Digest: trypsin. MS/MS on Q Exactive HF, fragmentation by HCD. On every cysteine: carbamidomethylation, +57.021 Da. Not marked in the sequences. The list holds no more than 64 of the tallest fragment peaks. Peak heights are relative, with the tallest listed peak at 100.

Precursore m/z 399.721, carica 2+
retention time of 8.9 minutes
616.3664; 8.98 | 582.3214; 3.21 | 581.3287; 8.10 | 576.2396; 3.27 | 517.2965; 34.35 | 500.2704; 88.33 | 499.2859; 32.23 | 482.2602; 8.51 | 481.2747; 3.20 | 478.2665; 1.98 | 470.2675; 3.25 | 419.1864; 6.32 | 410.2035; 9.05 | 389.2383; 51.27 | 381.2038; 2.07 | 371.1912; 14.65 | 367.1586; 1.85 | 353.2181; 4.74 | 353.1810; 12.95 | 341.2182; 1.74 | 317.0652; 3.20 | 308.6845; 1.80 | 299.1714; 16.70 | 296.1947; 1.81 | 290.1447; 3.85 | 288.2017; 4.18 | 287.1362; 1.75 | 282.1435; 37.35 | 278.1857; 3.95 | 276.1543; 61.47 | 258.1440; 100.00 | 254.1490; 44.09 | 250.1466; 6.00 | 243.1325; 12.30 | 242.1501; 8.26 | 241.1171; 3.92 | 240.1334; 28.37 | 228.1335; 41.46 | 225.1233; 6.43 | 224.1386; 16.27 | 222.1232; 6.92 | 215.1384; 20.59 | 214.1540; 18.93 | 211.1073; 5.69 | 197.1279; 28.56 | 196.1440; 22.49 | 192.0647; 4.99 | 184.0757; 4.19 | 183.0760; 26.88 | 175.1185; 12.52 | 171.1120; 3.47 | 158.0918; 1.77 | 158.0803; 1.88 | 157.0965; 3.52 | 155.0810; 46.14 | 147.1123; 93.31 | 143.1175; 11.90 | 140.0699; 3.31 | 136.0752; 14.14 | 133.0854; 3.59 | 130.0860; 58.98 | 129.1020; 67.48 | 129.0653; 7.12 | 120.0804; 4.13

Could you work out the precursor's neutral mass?
Take the m/z, subtract 1.00728, multiply what remains by 2, and you get 797.427 Da.

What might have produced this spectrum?
(pyro)-QAVQIEK, probability 95%

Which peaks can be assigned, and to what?
258.1440	y2-18
147.1123	y1
500.2704	y4-17
129.1020	y1-18
276.1543	y2
130.0860	y1-17
389.2383	y3
155.0810	a2
254.1490	a3
228.1335	internal VQ
282.1435	b3
517.2965	y4
499.2859	y4-18
183.0760	b2
215.1384	internal IE-28
214.1540	internal QI-28
299.1714	internal AVQ
371.1912	internal QIE
353.1810	internal QIE-18
243.1325	internal IE
143.1175	internal AV-28
410.2035	b4
616.3664	y5
242.1501	internal QI
225.1233	internal IE-18
250.1466	y4-18^2
171.1120	internal AV
308.6845	y5^2
341.2182	internal VQI

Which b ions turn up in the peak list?
b2, b3 and b4.

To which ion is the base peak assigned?
Assignment for m/z 258.1440: y2-18, i.e. the last 2 residues (EK), charge 1+ after loss of water.

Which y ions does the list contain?
y1, y2, y3, y4 and y5.

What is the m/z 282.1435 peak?
Ion b3 is the peak at m/z 282.1435: the first 3 residues (QAV), charge 1+.